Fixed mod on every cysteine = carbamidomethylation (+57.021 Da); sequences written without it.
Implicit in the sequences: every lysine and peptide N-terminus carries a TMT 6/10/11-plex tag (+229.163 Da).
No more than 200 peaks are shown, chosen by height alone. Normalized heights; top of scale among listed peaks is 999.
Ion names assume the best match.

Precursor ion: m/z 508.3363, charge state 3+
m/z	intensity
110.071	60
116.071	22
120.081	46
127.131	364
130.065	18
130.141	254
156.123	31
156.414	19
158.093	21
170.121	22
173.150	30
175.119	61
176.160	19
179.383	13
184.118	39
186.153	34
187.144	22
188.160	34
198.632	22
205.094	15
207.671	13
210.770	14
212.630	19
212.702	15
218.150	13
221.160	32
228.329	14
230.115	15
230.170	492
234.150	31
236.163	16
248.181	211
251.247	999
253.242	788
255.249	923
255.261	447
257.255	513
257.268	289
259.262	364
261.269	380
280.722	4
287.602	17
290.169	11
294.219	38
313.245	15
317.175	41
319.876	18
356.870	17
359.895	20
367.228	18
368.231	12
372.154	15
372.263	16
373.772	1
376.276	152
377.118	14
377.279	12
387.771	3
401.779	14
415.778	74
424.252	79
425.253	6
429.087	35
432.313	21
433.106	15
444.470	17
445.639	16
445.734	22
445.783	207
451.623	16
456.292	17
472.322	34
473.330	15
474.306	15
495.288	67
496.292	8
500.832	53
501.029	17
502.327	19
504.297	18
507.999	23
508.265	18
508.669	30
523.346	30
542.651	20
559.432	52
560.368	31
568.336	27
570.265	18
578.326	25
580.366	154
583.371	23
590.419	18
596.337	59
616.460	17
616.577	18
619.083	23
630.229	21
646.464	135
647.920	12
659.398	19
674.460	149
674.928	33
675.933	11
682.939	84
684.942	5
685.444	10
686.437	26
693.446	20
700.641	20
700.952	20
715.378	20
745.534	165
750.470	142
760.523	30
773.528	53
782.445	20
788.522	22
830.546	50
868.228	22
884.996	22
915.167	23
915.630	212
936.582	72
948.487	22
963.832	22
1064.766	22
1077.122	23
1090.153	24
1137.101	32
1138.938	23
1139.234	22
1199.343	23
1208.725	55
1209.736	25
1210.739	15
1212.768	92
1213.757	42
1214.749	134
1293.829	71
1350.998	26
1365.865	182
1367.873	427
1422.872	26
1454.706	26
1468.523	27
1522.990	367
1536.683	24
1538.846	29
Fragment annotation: 376.276 = y1 +K; 523.346 = y2 +F; 580.366 = y3 +G; 693.446 = y4 +L; 750.470 = y5 +G; 936.582 = y7 +SV; 294.219 = b1^2 +K; 674.460 = b2 +S; 773.528 = b3 +V; 830.546 = b4 +G; 415.778 = b4^2; 472.322 = b5^2 +L; 500.832 = b6^2 +G; 367.228 = y5-17^2; 559.432 = a1; 646.464 = a2; 745.534 = a3; 502.327 = prec-18^3; 1522.990 = prec; 120.081 = imm. F; 230.170 = intact tag; 127.131 = reporter; 130.141 = reporter; 377.279 = y1+i
Best hit: KSVGLGFK
Confidence: 90%
Other candidates: none found
PTMs: only the fixed ones
Elemental formula: C63[13C]12H126N13[15N]3O16
Error: +1.3 ppm
Matched intensity: 25%
Organism: Cyprinodon variegatus
Specificity: one end was not made by the enzyme

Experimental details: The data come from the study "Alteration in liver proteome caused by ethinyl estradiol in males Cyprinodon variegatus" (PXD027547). Sample: Cyprinodon variegatus. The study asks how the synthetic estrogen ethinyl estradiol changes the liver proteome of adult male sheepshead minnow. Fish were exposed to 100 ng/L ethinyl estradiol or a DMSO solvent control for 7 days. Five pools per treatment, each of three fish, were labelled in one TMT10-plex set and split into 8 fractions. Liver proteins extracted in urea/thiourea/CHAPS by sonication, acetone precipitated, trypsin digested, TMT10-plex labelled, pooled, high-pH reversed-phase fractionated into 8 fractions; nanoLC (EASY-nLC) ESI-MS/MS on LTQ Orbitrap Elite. Recorded for this sample: run type: fraction series; material: liver; sex: male; TMT mix: 5 ethinyl estradiol 100 ng/L pools and 5 solvent control (DMSO) pools; time: 7 days exposure. The sample was digested using trypsin. The instrument used was LTQ Orbitrap Elite.